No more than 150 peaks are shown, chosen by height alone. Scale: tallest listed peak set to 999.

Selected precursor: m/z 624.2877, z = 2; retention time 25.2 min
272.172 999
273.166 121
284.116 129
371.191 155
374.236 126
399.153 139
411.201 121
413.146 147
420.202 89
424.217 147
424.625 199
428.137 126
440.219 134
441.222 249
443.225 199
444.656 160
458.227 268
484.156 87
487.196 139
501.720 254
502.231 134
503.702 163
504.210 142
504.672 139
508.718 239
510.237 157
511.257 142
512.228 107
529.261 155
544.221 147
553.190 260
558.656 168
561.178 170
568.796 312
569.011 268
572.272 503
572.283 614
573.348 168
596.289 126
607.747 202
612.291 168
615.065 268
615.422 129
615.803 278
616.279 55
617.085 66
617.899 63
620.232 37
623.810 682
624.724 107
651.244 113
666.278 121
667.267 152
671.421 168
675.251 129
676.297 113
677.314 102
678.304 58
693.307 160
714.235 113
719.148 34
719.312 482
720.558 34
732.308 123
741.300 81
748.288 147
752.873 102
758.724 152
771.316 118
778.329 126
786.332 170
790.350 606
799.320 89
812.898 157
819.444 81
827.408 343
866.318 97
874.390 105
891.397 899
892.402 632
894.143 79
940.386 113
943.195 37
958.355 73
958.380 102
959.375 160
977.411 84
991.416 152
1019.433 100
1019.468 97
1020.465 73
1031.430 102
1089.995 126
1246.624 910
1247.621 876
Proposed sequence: DLQTAM(+15.99)QGDPR
ID confidence: almost certain
Modifications: oxidation on M6
Molecular formula: C49H82N16O20S
Theoretical neutral mass: 1246.5612 Da
Error: -0.3 ppm
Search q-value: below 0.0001
Organism: Flavobacterium johnsoniae
Neutral mass: 1246.561 Da
Order not fixed by the main ion series: D1-L2, Q7-D9, P10-R11
Ions assigned:
272.172  y2
440.219  b4-H2O
458.227  b4
501.720  y9-NH3++
510.237  y9++
511.257  b5-H2O
512.228  b5-NH3
529.261  b5
572.283  y5
676.297  b6
719.312  y6
790.350  y7
891.397  y8
892.402  y8 13C
958.380  b9-H2O
959.375  b9-NH3
1019.468  y9
1020.465  y9 13C

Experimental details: Organism of origin: Flavobacterium johnsoniae. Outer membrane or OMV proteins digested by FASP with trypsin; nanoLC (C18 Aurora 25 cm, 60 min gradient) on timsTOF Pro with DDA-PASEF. The sample: medium: CYE medium. Proteolytic enzyme: trypsin. Run on timsTOF Pro.